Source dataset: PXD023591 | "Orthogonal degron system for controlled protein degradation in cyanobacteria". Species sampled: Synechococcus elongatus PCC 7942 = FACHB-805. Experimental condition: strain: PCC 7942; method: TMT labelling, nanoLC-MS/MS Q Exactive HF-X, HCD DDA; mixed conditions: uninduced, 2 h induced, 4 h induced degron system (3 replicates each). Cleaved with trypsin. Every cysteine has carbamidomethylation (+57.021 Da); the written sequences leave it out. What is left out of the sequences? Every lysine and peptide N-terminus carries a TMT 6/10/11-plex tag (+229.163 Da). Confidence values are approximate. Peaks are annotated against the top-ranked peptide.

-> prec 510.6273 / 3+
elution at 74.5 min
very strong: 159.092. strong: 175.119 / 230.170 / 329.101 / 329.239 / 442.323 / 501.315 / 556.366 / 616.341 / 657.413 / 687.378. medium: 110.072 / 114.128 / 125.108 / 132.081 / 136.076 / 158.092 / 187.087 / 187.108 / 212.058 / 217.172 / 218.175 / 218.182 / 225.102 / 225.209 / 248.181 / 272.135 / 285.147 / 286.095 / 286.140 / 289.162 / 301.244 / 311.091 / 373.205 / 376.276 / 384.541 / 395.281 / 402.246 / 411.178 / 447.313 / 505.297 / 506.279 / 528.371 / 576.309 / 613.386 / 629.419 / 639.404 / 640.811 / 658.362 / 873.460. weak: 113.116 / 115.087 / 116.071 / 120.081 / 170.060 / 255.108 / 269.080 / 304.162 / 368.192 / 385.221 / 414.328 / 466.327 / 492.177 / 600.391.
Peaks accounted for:
175.119: y1+
289.162: y2+
402.246: y3+
501.315: y4+
616.341: y5+
687.378: y6+
873.460: y7+
329.239: b1+
442.323: b2+
556.366: b3+
657.413: b4+
158.092: y1-NH3+
272.135: y2-NH3+
385.221: y3-NH3+
639.404: b4-H2O+
301.244: a1+
414.328: a2+
528.371: a3+
629.419: a4+
286.140: ADV internal
159.092: immonium W
230.170: cleaved tag
Peptide candidates:
1. VINTWADVLNR (confidence 99%)
Chemical formula: C66[13C]4H113N18[15N]O19; Error: +2.4 ppm; Matched intensity: 56%; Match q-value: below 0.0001; Observed mass: 1528.860 Da